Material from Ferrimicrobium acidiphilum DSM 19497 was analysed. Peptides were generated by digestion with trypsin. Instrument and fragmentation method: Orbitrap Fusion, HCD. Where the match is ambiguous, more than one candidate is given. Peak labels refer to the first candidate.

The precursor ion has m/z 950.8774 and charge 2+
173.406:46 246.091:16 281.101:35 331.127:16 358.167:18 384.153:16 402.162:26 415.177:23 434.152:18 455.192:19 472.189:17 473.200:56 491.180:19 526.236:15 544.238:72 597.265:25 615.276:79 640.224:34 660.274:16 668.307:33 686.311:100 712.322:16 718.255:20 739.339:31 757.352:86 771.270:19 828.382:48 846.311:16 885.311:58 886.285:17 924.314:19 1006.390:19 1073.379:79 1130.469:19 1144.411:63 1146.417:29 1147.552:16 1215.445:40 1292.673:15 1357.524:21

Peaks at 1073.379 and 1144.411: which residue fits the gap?
The peaks are 71.032 apart, matching alanine (A) with residue mass 71.037.

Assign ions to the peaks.
246.091 (internal-GMG), 281.101 (y2), 331.127 (b4), 384.153 (b5-H2O), 402.162 (b5), 455.192 (b6-H2O), 473.200 (b6), 526.236 (b7-H2O), 544.238 (b7), 597.265 (b8-H2O), 615.276 (b8), 640.224 (y7), 668.307 (b9-H2O), 686.311 (b9), 739.339 (b10-H2O), 757.352 (b10), 771.270 (y8), 828.382 (b11), 885.311 (y10), 1073.379 (y12), 1144.411 (y13), 1215.445 (y14), 1357.524 (y16)

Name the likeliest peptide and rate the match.
  DSGAAAAAAAAGMGGMGGMGGMM - 0.99